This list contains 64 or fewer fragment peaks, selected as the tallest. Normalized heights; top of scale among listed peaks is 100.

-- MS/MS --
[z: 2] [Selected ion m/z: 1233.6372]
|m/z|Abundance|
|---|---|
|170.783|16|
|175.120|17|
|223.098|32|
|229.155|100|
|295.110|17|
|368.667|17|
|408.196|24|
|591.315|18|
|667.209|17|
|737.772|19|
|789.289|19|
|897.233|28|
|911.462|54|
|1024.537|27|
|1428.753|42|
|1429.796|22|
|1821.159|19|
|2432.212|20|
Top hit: M(ox)FISTVETIYQIIPYYEALR [90%]
Chemical formula: C116H176N24O33S; Calculated monoisotopic mass: 2465.2552 Da; Precursor mass error: +1.9 ppm; Matched intensity: 36%; From protein: DNA-directed RNA polymerase subunit Rpo10 (rpoN, A0A060HQJ5); Taxon: Nitrososphaera viennensis; Order not shown by the fragments: M1-F2, S4-I9, Y10-I12, P14-L19
Fragment matches: 911.462 -> y7, 1428.753 -> y11, 1024.537 -> y8, 408.196 -> b3, 175.120 -> y1, 295.110 -> b2

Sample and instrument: Source organism: Nitrososphaera viennensis EN76. Peptides were produced with trypsin as the protease. Instrument of acquisition: Q Exactive Plus. Multiply charged fragments may be listed at their singly charged m/z, since the data were charge-deconvoluted.